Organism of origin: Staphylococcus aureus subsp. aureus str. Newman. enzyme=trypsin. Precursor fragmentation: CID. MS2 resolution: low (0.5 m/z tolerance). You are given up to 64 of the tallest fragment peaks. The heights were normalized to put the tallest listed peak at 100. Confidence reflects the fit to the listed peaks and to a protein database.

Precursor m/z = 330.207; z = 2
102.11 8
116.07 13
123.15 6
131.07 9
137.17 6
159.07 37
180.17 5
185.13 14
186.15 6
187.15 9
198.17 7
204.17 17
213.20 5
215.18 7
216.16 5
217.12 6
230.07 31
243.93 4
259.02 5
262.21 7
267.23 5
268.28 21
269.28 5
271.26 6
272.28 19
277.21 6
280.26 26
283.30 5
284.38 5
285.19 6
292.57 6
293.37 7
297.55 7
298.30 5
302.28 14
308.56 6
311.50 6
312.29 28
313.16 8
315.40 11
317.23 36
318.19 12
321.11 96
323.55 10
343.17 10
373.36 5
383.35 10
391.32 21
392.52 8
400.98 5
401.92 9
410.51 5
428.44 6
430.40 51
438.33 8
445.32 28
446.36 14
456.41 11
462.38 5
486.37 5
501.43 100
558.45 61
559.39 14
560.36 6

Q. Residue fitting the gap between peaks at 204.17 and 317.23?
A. That is a gap of 113.06, so it matches leucine or isoleucine (L/I) (residue mass 113.08).

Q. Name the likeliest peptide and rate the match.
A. TGALLGK (0.98)

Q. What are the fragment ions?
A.
ion	m/z
a(2)	131.07
b(2)	159.07
y(2)-NH3	187.15
y(2)	204.17
b(3)	230.07
y(3)	317.23
precursor-H2O^2	321.11
b(4)	343.17
y(4)	430.40
b(5)-H2O	438.33
b(5)	456.41
y(5)	501.43
y(6)	558.45
y(6) 13C	559.39

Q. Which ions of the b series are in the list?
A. b2, b3, b4 and b5.

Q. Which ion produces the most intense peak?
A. For m/z 501.43, the assignment is y(5): the last 5 residues (ALLGK), charge 1+.